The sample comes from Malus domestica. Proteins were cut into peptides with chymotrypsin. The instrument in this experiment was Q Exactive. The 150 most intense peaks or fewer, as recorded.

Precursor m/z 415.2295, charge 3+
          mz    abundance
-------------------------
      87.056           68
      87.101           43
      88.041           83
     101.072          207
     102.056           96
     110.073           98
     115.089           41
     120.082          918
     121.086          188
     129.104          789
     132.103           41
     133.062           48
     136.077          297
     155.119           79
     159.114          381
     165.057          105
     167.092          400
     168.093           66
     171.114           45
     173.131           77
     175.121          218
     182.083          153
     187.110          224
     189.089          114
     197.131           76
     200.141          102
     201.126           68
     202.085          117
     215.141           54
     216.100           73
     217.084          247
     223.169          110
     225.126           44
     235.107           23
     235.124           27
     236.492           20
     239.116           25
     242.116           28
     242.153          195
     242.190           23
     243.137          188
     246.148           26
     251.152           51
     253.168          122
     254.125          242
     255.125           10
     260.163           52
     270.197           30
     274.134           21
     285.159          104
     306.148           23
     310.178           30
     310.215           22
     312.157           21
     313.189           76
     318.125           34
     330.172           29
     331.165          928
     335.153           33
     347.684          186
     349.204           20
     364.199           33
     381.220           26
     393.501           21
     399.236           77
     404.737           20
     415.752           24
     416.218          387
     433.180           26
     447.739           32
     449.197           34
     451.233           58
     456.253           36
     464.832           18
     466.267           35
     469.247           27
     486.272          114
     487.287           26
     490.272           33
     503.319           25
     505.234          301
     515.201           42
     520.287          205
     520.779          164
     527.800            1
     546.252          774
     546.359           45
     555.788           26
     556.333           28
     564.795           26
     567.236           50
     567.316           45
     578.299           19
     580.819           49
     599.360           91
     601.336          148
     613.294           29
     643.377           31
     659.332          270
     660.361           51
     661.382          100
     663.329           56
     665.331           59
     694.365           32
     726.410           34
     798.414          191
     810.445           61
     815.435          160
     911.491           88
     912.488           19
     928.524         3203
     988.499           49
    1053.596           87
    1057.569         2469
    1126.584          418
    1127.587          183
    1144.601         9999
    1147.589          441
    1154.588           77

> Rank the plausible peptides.
VSEIRLPNC(+57.02)R
Assignment confidence: very high

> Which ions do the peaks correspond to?
* 175.121 = y1
* 335.153 = y2
* 449.197 = y3
* 546.252 = y4
* 659.332 = y5
* 330.172 = y5^2
* 815.435 = y6
* 928.524 = y7
* 310.178 = y7^3
* 1057.569 = y8
* 1144.601 = y9
* 187.110 = b2
* 318.125 = y2-NH3
* 798.414 = y6-NH3
* 911.491 = y7-NH3
* 456.253 = y7-NH3^2
* 520.287 = y8-H2O^2
* 520.779 = y8-NH3^2
* 1126.584 = y9-H2O
* 159.114 = a2
* 189.089 = internal SE-CO
* 215.141 = internal EI-CO
* 217.084 = internal SE
* 225.126 = internal EI-H2O
* 243.137 = internal EI
* 270.197 = internal IR
* 399.236 = internal EIR
* 486.272 = internal SEIR
* 87.056 = imm(N)
* 102.056 = imm(E)
* 912.488 = y7-NH3 M+1
* 1127.587 = y9-H2O M+1